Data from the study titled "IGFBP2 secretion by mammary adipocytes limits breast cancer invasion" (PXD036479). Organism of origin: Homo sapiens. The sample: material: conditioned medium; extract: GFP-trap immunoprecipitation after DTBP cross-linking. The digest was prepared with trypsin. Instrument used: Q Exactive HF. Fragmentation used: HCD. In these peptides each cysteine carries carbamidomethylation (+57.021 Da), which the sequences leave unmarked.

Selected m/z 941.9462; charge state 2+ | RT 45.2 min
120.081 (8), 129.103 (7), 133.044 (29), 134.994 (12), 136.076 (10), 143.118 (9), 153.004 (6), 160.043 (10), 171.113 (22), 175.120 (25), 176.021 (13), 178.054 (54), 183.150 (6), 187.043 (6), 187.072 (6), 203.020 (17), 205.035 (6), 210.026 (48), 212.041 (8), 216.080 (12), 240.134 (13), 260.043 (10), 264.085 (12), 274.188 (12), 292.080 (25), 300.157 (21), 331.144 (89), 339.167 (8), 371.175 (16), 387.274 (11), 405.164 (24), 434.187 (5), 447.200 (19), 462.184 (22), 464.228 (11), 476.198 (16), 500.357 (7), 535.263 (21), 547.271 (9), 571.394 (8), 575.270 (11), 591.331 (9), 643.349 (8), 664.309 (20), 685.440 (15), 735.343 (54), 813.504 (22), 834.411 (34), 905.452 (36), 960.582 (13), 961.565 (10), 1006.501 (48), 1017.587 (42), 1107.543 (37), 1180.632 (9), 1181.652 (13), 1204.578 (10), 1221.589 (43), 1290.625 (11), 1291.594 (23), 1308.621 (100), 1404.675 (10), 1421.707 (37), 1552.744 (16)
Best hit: AVCMLSNTTAVAEAW[+31.9898]AR
Chance of being right: 0.90
Calculated monoisotopic mass: 1881.8713 Da
Precursor error: +3.5 ppm
Matched intensity: 62%
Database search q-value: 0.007
Protein match: Tubulin alpha-1C chain (TUBA1C, Q9BQE3)
Location: 374-390
Order not fixed by the main ion series: A1-V2, W15-A16
Fragment annotation: [(175.120, "y1"), (464.228, "y3"), (535.263, "y4"), (664.309, "y5"), (735.343, "y6"), (834.411, "y7"), (905.452, "y8"), (1006.501, "y9"), (1107.543, "y10"), (1221.589, "y11"), (1308.621, "y12"), (1421.707, "y13"), (1552.744, "y14"), (171.113, "b2"), (331.144, "b3"), (462.184, "b4"), (575.270, "b5"), (447.200, "y3-NH3"), (1291.594, "y12-NH3"), (1404.675, "y13-NH3"), (143.118, "a2"), (434.187, "a4"), (547.271, "a5"), (264.085, "CM-CO internal"), (292.080, "CM internal"), (300.157, "VAE internal"), (405.164, "CML internal"), (133.044, "C(cam) immonium")]